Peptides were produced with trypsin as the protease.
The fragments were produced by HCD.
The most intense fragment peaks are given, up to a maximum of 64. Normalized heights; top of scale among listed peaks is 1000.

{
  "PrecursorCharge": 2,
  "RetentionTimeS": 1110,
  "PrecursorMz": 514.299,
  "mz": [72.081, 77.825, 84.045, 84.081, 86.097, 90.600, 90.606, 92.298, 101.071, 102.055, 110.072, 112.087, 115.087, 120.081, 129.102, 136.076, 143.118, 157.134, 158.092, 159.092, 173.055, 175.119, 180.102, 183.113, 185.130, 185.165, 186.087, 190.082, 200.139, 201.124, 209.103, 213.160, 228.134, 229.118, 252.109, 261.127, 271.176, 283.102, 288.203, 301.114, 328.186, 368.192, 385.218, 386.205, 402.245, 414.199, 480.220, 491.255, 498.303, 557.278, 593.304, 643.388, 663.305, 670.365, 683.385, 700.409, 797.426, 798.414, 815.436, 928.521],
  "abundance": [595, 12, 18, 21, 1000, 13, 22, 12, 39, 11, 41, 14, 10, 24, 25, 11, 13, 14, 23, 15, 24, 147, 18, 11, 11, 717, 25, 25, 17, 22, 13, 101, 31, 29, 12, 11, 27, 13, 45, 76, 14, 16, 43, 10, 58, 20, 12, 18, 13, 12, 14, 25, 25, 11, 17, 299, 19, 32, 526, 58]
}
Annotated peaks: 175.119 [y1 +R], 288.203 [y2 +L], 402.245 [y3 +N], 643.388 [y5 +QI], 700.409 [y6 +G], 815.436 [y7 +D], 928.521 [y8 +I], 213.160 [b2 +VI], 328.186 [b3 +D], 158.092 [y1-NH3], 271.176 [y2-NH3], 385.218 [y3-NH3], 498.303 [y4-NH3], 683.385 [y6-NH3], 797.426 [y7-H2O], 798.414 [y7-NH3], 185.165 [a2], 173.055 [int. DG], 186.087 [int. GQ], 200.139 [int. IN-CO], 201.124 [int. ID-CO], 228.134 [int. IN], 229.118 [int. ID], 301.114 [int. DGQ], 414.199 [int. IDGQ], 72.081 [imm. V], 84.045 [imm. Q-NH3], 86.097 [imm. L/I], 101.071 [imm. Q], 112.087 [imm. R-NH3]
Top hit: VIDGQINLR, secure, 99%
Modified residues: none | Backbone bonds with an ion: 7 of 8 | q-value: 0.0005